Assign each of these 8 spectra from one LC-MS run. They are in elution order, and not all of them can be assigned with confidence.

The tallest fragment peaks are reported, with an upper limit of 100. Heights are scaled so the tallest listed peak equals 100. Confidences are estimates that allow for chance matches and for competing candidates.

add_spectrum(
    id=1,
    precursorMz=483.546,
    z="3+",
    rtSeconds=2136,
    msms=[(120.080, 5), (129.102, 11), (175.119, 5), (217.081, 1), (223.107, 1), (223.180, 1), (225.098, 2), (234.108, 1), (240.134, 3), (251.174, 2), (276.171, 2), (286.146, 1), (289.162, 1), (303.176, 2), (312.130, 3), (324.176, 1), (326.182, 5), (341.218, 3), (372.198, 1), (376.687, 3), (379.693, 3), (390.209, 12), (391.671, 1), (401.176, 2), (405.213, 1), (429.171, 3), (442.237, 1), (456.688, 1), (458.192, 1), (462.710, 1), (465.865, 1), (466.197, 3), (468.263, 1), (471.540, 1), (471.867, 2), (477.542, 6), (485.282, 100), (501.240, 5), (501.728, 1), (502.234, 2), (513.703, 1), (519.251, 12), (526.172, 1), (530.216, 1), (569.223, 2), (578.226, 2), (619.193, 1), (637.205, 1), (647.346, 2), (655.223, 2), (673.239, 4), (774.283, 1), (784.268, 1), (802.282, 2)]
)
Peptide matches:
- FKEEDEKESQR with an aluminium ion in place of three protons (+23.958 Da) (unlocalised)	0.90
Peaks accounted for:
| m/z | ion |
|---|---|
| 120.08 | immonium F |
| 175.12 | y1 |
| 276.17 | b2 |
| 303.18 | y2 |
| 324.18 | y5²⁺ |
| 372.20 | y3-H2O |
| 379.69 | y6-H2O²⁺ |
| 390.21 | y3 |
| 405.21 | b3 |
| 456.69 | b7-H2O²⁺ |
| 458.19 | y7²⁺ |
| 477.54 | precursor-H2O³⁺ |
| 501.24 | y4-H2O |
| 513.70 | y8-H2O²⁺ |
| 519.25 | y4 |
| 526.17 | internal KEED[Cation:Al] |
| 530.22 | b8²⁺ |
| 578.23 | y9-H2O²⁺ |
| 647.35 | y5 |
| 655.22 | b5-H2O |
| 673.24 | b5 |
| 774.28 | a6 |
| 784.27 | b6-H2O |
| 802.28 | b6 |

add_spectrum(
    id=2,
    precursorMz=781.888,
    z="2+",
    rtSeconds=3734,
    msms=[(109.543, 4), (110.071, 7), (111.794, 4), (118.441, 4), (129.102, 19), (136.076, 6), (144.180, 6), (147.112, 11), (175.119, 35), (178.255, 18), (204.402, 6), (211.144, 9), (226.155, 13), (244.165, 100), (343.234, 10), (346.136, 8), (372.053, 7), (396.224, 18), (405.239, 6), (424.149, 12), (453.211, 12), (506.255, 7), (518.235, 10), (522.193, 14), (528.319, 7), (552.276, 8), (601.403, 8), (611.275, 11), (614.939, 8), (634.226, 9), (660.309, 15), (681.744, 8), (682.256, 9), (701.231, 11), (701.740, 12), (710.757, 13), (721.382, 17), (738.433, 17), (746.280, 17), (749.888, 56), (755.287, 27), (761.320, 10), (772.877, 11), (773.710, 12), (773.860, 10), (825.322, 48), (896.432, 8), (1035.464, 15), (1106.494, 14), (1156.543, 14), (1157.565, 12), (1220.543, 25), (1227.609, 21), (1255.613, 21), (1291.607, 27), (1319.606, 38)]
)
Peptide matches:
- RSM[Dioxidation]DGM[Oxidation]VPIANVPK	0.70
- another sequence or form	0.30
Peaks accounted for:
| m/z | ion |
|---|---|
| 129.10 | y1-H2O |
| 147.11 | y1 |
| 226.16 | y2-H2O |
| 244.17 | y2 |
| 343.23 | y3 |
| 396.22 | internal PIAN |
| 518.24 | b9²⁺ |
| 522.19 | b4 |
| 528.32 | y5 |
| 660.31 | b12²⁺ |
| 749.89 | precursor-CH4SO²⁺ |
| 761.32 | b7-CH4SO |
| 772.88 | precursor-H2O²⁺ |
| 825.32 | b7 |
| 1035.46 | b9 |
| 1106.49 | b10 |
| 1156.54 | b11-CH4SO |
| 1220.54 | b11 |
| 1255.61 | b12-CH4SO |
| 1291.61 | a12 |
| 1319.61 | b12 |

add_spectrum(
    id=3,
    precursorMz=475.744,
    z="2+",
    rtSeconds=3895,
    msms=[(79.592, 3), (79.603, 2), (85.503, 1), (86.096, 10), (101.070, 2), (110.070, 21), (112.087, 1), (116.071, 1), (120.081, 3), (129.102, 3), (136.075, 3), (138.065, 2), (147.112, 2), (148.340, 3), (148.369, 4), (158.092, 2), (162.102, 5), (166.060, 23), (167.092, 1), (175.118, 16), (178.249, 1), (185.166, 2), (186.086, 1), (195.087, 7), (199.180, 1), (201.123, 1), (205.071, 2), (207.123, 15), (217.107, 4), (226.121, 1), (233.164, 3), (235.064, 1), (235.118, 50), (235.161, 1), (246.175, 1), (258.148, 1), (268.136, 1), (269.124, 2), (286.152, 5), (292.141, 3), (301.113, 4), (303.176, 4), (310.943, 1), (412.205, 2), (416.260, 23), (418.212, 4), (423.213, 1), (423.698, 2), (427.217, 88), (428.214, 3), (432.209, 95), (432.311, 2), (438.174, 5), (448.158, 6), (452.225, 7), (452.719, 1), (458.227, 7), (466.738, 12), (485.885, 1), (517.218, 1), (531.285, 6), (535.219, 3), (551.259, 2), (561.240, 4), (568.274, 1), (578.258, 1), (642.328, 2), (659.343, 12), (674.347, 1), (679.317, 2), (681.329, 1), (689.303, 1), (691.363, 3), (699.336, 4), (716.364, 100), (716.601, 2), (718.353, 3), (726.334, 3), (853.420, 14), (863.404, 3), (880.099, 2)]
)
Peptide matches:
- PHGQDIQR	0.99
Formula: C39H63N15O13; Bonds covered: 7 of 7
Peaks accounted for:
| m/z | ion |
|---|---|
| 86.10 | immonium L/I |
| 101.07 | immonium Q |
| 110.07 | immonium H |
| 112.09 | immonium R-NH3 |
| 158.09 | y1-NH3 |
| 167.09 | internal HG-CO |
| 175.12 | y1 |
| 186.09 | internal GQ |
| 195.09 | internal HG |
| 207.12 | a2 |
| 217.11 | b2-H2O |
| 235.12 | b2 |
| 286.15 | y2-NH3 |
| 292.14 | b3 |
| 301.11 | internal GQD |
| 303.18 | y2 |
| 416.26 | y3 |
| 418.21 | y7-H2O²⁺ |
| 427.22 | y7²⁺ |
| 438.17 | internal HGQD |
| 466.74 | precursor-H2O²⁺ |
| 517.22 | b5-H2O |
| 531.29 | y4 |
| 535.22 | b5 |
| 642.33 | y5-NH3 |
| 659.34 | y5 |
| 699.34 | y6-NH3 |
| 716.36 | y6 |
| 853.42 | y7 |

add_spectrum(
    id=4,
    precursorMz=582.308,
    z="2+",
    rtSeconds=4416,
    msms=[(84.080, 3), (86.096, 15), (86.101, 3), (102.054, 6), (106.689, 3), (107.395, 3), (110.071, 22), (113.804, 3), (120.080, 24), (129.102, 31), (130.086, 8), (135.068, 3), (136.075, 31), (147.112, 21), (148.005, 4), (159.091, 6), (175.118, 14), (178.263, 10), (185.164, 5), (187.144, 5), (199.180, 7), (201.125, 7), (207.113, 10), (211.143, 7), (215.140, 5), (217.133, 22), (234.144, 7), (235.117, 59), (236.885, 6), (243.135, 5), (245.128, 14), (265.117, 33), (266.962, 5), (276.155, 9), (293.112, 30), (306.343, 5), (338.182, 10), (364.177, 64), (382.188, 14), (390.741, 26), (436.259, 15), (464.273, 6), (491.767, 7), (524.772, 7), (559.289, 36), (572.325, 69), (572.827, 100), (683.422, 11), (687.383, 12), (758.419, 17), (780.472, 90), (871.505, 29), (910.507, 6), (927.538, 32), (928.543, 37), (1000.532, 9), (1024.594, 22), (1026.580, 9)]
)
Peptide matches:
- YELAKPWEK	0.99
Formula: C56H82N12O15; Bonds covered: 7 of 8
Peaks accounted for:
| m/z | ion |
|---|---|
| 84.08 | immonium K-NH3 |
| 86.10 | immonium L/I |
| 102.05 | immonium E |
| 129.10 | y1-H2O |
| 130.09 | y1-NH3 |
| 136.08 | immonium Y |
| 147.11 | y1 |
| 159.09 | immonium W |
| 265.12 | a2 |
| 276.16 | y2 |
| 293.11 | b2 |
| 436.26 | y7²⁺ |
| 491.77 | y8-H2O²⁺ |
| 559.29 | y4 |
| 687.38 | y5 |
| 758.42 | y6 |
| 871.51 | y7 |
| 1000.53 | y8 |

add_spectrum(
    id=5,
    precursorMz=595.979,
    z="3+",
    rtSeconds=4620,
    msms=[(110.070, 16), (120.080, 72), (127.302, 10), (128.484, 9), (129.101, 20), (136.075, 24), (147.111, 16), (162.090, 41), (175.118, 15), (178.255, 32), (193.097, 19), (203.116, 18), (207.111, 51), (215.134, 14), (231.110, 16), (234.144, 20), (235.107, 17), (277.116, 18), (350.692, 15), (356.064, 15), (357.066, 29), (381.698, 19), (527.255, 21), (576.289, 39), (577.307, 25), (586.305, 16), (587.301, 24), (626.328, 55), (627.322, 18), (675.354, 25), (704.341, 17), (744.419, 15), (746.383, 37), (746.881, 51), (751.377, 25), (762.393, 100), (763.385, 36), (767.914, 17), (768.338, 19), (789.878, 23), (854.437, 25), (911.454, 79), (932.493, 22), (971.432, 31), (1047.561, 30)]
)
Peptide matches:
- ARPDSVLDGISVYHTR	0.99
Formula: C77H124N24O25; Bonds covered: 8 of 15
Peaks accounted for:
| m/z | ion |
|---|---|
| 110.07 | immonium H |
| 136.08 | immonium Y |
| 175.12 | y1 |
| 381.70 | y6²⁺ |
| 527.26 | b5 |
| 576.29 | y4 |
| 626.33 | b6 |
| 675.35 | y5 |
| 746.88 | b14-H2O²⁺ |
| 762.39 | y6 |
| 854.44 | b8 |
| 911.45 | b9 |
| 932.49 | y8 |

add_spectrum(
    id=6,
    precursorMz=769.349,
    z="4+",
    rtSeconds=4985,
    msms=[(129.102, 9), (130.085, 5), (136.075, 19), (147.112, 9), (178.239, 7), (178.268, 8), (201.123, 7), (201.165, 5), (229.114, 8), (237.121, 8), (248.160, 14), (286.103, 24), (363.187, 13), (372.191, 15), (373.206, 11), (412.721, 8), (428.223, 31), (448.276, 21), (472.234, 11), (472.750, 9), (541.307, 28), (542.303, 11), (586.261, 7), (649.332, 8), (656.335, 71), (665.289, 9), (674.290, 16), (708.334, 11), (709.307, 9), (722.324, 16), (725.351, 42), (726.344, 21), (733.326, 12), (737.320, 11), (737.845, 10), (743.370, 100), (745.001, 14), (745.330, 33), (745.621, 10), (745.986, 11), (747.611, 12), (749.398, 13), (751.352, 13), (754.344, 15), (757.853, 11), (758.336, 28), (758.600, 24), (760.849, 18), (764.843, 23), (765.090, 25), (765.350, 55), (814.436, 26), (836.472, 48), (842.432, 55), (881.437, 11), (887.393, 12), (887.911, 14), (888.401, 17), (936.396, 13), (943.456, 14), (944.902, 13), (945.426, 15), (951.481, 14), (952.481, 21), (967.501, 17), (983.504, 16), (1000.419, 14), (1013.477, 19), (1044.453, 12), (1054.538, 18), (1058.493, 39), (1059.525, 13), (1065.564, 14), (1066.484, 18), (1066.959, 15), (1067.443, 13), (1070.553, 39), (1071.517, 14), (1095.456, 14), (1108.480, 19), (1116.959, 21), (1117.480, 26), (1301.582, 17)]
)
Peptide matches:
- RDGVLDSVTDQDSKDSTYSMSSTLSLTK plus a calcium ion in place of two protons (+37.947 Da), site not determined	0.90
Peaks accounted for:
| m/z | ion |
|---|---|
| 129.10 | y1-H2O |
| 130.09 | y1-NH3 |
| 136.08 | immonium Y |
| 147.11 | y1 |
| 201.12 | internal VT |
| 248.16 | y2 |
| 363.19 | b7-H2O²⁺ |
| 372.19 | b7²⁺ |
| 412.72 | b8-H2O²⁺ |
| 428.22 | b4 |
| 448.28 | y4 |
| 541.31 | b5 |
| 656.34 | b6 |
| 674.29 | b18³⁺ |
| 725.35 | b7-H2O |
| 726.34 | b7-NH3 |
| 743.37 | b7 |
| 745.00 | y20³⁺ |
| 745.33 | y20³⁺ 13C |
| 764.84 | precursor-H2O⁴⁺ |
| 765.09 | precursor-NH3⁴⁺ |
| 814.44 | a8 |
| 836.47 | y8 |
| 842.43 | b8 |
| 887.39 | y16²⁺ |
| 936.40 | y17-NH3²⁺ |
| 944.90 | y17²⁺ |
| 967.50 | y9 |
| 1000.42 | y18-NH3²⁺ |
| 1054.54 | y10 |
| 1058.49 | b10 |
| 1108.48 | y20-NH3²⁺ |
| 1116.96 | y20²⁺ |
| 1301.58 | b12 |

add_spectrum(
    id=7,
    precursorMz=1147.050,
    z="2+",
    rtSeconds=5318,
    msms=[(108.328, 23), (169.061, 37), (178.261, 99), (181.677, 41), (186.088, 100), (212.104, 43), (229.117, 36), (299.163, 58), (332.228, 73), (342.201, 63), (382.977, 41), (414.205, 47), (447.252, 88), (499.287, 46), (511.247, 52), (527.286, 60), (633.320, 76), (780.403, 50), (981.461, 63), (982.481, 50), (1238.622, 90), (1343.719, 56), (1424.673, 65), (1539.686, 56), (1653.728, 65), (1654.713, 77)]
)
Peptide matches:
- GQLDLINDGEGSLSNFADN[Deamidated]GKK	0.98
Formula: C96H153N27O38; Bonds covered: 12 of 21
Peaks accounted for:
| m/z | ion |
|---|---|
| 169.06 | b2-NH3 |
| 186.09 | b2 |
| 229.12 | internal LD |
| 332.23 | y3 |
| 342.20 | internal LDL |
| 414.21 | b4 |
| 447.25 | y4 |
| 499.29 | a5 |
| 527.29 | b5 |
| 633.32 | y6 |
| 780.40 | y7 |
| 981.46 | y9 |
| 1238.62 | y12 |
| 1424.67 | y14 |
| 1539.69 | y15 |
| 1653.73 | y16 |

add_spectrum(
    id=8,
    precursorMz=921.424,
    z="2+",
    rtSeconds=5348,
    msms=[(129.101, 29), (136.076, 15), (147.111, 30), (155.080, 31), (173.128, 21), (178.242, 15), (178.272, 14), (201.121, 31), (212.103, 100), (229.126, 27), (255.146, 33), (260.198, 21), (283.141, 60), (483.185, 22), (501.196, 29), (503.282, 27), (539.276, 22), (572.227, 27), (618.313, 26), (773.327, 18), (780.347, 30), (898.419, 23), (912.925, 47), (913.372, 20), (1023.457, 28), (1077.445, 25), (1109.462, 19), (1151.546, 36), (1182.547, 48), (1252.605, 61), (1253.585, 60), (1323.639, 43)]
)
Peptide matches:
- DSNTTATKEEFDDQLK	0.99
Formula: C76H120N20O33; Bonds covered: 8 of 15
Peaks accounted for:
| m/z | ion |
|---|---|
| 129.10 | y1-H2O |
| 147.11 | y1 |
| 260.20 | y2 |
| 501.20 | b5-H2O |
| 503.28 | y4 |
| 572.23 | b6-H2O |
| 618.31 | y5 |
| 912.93 | precursor-NH3²⁺ |
| 1023.46 | y8 |
| 1151.55 | y9 |
| 1252.61 | y10 |
| 1323.64 | y11 |

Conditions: The proteins were cleaved with trypsin. MS/MS fragmentation: HCD.